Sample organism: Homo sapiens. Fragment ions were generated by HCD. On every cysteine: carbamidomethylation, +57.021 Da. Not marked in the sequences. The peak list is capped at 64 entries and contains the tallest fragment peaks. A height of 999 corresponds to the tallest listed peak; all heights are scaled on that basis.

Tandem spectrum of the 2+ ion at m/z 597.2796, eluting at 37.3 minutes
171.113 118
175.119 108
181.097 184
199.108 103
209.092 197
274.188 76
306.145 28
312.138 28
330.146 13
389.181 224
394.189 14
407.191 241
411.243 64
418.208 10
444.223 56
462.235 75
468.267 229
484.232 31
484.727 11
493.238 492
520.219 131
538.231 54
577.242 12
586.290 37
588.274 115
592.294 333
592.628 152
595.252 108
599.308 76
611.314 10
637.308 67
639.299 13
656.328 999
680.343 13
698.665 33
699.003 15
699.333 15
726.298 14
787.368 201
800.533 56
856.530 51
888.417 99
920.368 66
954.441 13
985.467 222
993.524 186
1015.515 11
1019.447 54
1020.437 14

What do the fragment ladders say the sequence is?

The precursor appears at m/z 597.2796 with charge 2+; its neutral mass is 1192.545 Da.

y series (read from the C-terminus; start 19.018, water plus a proton):
y1 175.119: +156.101 = R
y2 274.188: +99.069 = V
y3 411.243: +137.055 = H
y4 468.267: +57.024 = G
y5 599.308: +131.041 = M
y6 656.328: +57.020 = G
y7 787.368: +131.040 = M
y8 888.417: +101.049 = T
y9 985.467: +97.050 = P
MH+ - last y ion: 208.08 = possibly A + H

b-ion ladder, read starting at the N-terminus, from a single proton (1.007):
b2 209.092: +208.085 = possibly A + H
b3 306.145: +97.053 = P
b4 407.191: +101.046 = T
b5 538.231: +131.040 = M
b6 595.252: +57.021 = G
b7 726.298: +131.046 = M
b9 920.368: +194.070 = possibly G + H
b10 1019.447: +99.079 = V
Mass difference, last b ion to MH+ minus H2O: 156.09 = R

Putting the steps together: {208.085}PTMGMGHVR. This is not a full sequence.

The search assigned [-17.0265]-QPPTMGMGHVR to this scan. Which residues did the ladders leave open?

[-17.0265]-QP weighs 208.085, for the gap of 208.085.
Its calculated mass is 1192.548 Da, and the precursor gives 1192.545.

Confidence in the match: 99%
Peak annotations:
171.113,internal PT-CO
175.119,y1
181.097,a2
199.108,internal PT
209.092,b2
274.188,y2
306.145,b3
312.138,internal PTM-H2O
330.146,internal PTM
389.181,b4-H2O
394.189,y7²⁺
407.191,b4
411.243,y3
468.267,y4
484.232,y9-H2O²⁺
484.727,y9-NH3²⁺
493.238,y9²⁺
520.219,b5-H2O
538.231,b5
577.242,b6-H2O
588.274,prec-H2O²⁺
595.252,b6
599.308,y5
639.299,y6-NH3
656.328,y6
726.298,b7
787.368,y7
888.417,y8
920.368,b9
985.467,y9
1019.447,b10